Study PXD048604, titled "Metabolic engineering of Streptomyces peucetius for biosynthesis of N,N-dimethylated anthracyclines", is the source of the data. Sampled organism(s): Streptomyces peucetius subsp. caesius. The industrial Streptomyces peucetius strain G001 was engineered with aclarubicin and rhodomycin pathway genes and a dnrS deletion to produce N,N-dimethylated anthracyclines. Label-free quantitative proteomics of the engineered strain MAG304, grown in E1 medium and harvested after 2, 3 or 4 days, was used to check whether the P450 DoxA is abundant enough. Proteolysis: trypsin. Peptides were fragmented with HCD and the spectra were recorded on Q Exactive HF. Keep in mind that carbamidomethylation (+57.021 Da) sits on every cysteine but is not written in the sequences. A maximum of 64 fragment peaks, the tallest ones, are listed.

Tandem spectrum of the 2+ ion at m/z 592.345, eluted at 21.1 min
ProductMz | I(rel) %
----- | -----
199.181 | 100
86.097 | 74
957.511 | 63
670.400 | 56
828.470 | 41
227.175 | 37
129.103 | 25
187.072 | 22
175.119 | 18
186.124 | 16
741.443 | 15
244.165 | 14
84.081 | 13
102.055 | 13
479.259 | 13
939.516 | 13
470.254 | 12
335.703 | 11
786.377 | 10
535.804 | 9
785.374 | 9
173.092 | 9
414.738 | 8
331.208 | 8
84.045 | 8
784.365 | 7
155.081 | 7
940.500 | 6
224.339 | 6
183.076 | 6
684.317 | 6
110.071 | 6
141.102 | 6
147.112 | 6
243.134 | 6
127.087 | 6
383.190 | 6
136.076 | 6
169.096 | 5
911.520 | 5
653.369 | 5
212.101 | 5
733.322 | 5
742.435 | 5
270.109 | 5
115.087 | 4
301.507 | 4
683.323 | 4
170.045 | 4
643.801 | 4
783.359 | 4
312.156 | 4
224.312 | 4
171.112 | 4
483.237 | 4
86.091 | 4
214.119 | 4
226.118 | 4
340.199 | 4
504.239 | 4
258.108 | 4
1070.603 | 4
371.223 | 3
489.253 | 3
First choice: LIESAPNKGVR (0.99)
PTMs: none | Formula: C51H90N16O16 | Backbone bonds with an ion: 7 of 10 | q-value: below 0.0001 | Stretches of unproven order: P6-K8, G9-V10
Peak identities: 175.119 = y1, 331.208 = y3, 670.400 = y6, 335.703 = y6(2+), 741.443 = y7, 371.223 = y7(2+), 828.470 = y8, 414.738 = y8(2+), 957.511 = y9, 479.259 = y9(2+), 1070.603 = y10, 535.804 = y10(2+), 227.175 = b2, 653.369 = y6-17, 470.254 = y9-18(2+), 199.181 = a2, 141.102 = internal AP-28, 169.096 = internal AP, 186.124 = internal KG, 212.101 = internal PN, 243.134 = internal IE, 340.199 = internal PNK, 84.045 = E-18 immonium, 84.081 = K-17 immonium, 86.097 = L/I immonium, 102.055 = E immonium